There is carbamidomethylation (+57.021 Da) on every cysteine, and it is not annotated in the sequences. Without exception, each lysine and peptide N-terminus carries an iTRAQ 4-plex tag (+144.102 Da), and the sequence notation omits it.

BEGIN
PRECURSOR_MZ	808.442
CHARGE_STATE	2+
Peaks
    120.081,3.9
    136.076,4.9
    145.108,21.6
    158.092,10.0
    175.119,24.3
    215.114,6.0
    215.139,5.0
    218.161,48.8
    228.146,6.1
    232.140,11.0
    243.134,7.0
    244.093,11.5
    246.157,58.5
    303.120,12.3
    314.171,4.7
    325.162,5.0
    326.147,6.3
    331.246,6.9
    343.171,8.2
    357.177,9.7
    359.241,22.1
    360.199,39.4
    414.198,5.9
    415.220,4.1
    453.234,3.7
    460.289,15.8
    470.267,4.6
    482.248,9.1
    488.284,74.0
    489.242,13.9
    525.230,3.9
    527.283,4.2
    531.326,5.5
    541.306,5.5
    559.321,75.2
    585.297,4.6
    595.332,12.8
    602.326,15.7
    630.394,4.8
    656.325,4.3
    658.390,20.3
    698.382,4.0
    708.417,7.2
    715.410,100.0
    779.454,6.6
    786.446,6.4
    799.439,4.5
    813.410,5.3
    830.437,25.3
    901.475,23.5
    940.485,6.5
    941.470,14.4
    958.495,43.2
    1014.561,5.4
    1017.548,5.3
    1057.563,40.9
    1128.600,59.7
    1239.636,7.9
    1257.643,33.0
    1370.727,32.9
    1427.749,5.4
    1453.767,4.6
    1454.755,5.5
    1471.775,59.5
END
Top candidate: TLEAVQDLLEQGR
Estimated confidence: 99%
Modified residues: only the fixed ones; Formula: C66[13C]3H118N19[15N]O24; Matched intensity: 83%; Cleavages seen: 12 of 12; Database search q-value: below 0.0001; From protein: Fatty acid synthase (Fasn, P19096)
Explained peaks: y6 at 715.41 | b4 at 559.32 | b3 at 488.28 | y10 at 1128.60 | b1 at 246.16 | a1 at 218.16 | y8 at 958.50 | y9 at 1057.56 | y3 at 360.20 | y11 at 1257.64 | y12 at 1370.73 | y7 at 830.44 | y1 at 175.12 | b7 at 901.48 | b2 at 359.24 | intact tag at 145.11 | b5 at 658.39 | a3 at 460.29 | y5 at 602.33 | y8-NH3 at 941.47 | y4 at 489.24 | internal QD at 244.09 | y2 at 232.14 | y1-NH3 at 158.09 | internal QDL at 357.18 | y3-NH3 at 343.17 | internal LE at 243.13 | a2 at 331.25 | y8-H2O at 940.49 | b6 at 786.45 | y2-NH3 at 215.11 | internal AVQD at 414.20 | b4-H2O at 541.31 | a4 at 531.33 | b8 at 1014.56 | y7-NH3 at 813.41 | internal LE-CO at 215.14 | a5 at 630.39 | internal LEA at 314.17 | y5-NH3 at 585.30 | p-H2O^2 at 799.44 | y6-NH3 at 698.38

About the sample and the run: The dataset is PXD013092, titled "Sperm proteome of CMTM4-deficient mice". The biological source of the sample is Mus musculus. Digest: trypsin. The mass spectrometer used for acquisition was Q Exactive.